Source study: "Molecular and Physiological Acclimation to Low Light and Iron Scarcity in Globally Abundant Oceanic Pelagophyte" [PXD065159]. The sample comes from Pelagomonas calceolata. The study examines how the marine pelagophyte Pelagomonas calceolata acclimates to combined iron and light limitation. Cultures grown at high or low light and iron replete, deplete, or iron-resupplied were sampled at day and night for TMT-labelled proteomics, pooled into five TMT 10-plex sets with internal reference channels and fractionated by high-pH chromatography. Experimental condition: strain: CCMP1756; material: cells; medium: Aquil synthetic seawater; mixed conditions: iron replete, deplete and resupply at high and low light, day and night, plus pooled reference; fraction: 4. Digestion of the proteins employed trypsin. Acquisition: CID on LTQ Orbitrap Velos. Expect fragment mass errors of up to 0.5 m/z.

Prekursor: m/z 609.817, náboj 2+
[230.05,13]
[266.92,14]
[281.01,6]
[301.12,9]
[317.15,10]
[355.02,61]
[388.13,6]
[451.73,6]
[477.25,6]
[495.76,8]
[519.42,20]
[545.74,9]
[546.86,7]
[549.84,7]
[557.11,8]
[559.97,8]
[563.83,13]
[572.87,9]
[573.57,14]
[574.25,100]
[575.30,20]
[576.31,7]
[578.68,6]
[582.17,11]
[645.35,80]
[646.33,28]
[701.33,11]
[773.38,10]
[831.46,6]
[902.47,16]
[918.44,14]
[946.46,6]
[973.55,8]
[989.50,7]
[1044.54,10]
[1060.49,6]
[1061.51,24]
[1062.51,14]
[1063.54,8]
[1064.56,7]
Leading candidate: (tmt)-ASADAQEAAR
Assignment confidence: 0.99
Modified residues: a TMT 6/10/11-plex tag on the N-terminus
Bond coverage: 7 of 9
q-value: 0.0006
Source protein: Uncharacterized protein (PECAL_2P01540, A0A8J2S9Q8)
Location: 265-274
Organism: Pelagomonas calceolata
Precursor neutral mass: 1217.619 Da
Stretches of unproven order: A3-D4, A5-Q6
Marked peaks:
b1+	301.12
y3+	317.15
b2+	388.13
y5+ or b4+	574.25
y6+	645.35
y6+ 13C	646.33
b6+	773.38
y8+	831.46
b7+	902.47
y9+	918.44
b8+	973.55
b9+	1044.54